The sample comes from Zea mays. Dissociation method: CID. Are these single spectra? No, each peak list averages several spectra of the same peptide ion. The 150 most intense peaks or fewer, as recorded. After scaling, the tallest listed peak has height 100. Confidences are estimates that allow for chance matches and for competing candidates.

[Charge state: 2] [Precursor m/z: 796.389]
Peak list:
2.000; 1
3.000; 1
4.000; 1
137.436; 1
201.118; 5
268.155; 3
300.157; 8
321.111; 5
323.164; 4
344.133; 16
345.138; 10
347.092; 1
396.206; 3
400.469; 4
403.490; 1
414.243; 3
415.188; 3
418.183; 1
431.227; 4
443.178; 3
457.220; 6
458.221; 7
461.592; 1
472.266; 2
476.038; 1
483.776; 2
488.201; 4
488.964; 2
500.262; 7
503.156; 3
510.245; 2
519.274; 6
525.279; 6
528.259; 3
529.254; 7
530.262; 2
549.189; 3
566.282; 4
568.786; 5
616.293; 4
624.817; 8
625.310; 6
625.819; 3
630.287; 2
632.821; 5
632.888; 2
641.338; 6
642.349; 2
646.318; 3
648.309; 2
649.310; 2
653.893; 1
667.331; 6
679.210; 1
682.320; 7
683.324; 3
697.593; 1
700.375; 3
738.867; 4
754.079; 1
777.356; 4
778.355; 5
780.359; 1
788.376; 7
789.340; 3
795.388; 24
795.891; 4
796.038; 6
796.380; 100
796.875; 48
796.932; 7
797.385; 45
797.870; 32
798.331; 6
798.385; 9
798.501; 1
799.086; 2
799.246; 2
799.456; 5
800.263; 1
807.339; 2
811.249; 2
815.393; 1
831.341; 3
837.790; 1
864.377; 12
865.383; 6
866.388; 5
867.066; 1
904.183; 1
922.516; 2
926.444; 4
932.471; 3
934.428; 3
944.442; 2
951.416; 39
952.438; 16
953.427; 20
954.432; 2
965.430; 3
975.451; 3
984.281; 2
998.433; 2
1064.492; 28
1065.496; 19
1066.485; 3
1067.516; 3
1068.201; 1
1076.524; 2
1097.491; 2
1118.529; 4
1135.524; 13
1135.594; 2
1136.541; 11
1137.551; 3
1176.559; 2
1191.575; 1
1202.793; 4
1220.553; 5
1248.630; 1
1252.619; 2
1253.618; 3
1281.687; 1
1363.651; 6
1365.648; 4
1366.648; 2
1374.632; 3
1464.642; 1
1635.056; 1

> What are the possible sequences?
DIDLALSSEEEDKK
Estimated confidence: 99%

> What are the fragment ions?
519.274 -> y4, 648.309 -> y5, 777.356 -> y6, 864.377 -> y7, 951.416 -> y8, 1064.492 -> y9, 1135.524 -> y10, 1248.630 -> y11, 624.817 -> y11++, 1363.651 -> y12, 682.320 -> y12++, 738.867 -> y13++, 344.133 -> b3, 457.220 -> b4, 528.259 -> b5, 641.338 -> b6, 815.393 -> b8, 944.442 -> b9, 630.287 -> y5-H2O, 1118.529 -> y10-NH3, 616.293 -> y11-NH3++, 510.245 -> b5-H2O, 926.444 -> b9-H2O, 201.118 -> a2, 500.262 -> a5, 796.380 -> parent++, 503.156 -> int. EEED, 625.310 -> y11++ isotope, 625.819 -> y11++ 2nd isotope, 642.349 -> b6 isotope, 796.875 -> parent++ isotope, 797.385 -> parent++ 2nd isotope, 865.383 -> y7 isotope, 866.388 -> y7 2nd isotope, 1065.496 -> y9 isotope, 1066.485 -> y9 2nd isotope, 1136.541 -> y10 isotope, 1137.551 -> y10 2nd isotope

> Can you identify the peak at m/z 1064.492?
For m/z 1064.492, the assignment is y9: the last 9 residues (LSSEEEDKK), charge 1+.